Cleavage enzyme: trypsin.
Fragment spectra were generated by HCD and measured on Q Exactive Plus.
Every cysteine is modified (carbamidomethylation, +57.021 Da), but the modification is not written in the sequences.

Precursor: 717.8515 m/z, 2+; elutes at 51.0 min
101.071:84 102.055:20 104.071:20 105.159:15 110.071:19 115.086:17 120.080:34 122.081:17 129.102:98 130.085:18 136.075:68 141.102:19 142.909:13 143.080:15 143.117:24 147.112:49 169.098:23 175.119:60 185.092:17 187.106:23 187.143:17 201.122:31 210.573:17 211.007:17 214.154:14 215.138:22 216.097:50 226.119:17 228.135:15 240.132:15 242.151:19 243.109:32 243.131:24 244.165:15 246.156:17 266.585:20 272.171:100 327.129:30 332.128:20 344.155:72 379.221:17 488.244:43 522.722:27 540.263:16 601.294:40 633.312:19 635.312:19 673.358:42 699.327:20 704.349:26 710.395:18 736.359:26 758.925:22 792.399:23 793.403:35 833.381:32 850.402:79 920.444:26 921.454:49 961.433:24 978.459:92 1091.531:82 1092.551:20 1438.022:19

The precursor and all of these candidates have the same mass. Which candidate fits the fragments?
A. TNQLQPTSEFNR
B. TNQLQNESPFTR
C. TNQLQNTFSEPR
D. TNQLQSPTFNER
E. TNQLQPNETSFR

The answer is C.

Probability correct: 0.99
Explained peaks: immonium Q 101.071, immonium E 102.055, immonium F 120.080, y1 175.119, b2 216.097, y2 272.171, b3-NH3 327.129, b3 344.155, y4 488.244, y10-H2O^2 601.294, y5 635.312, y6 736.359, y7-NH3 833.381, y7 850.402, y8-NH3 961.433, y8 978.459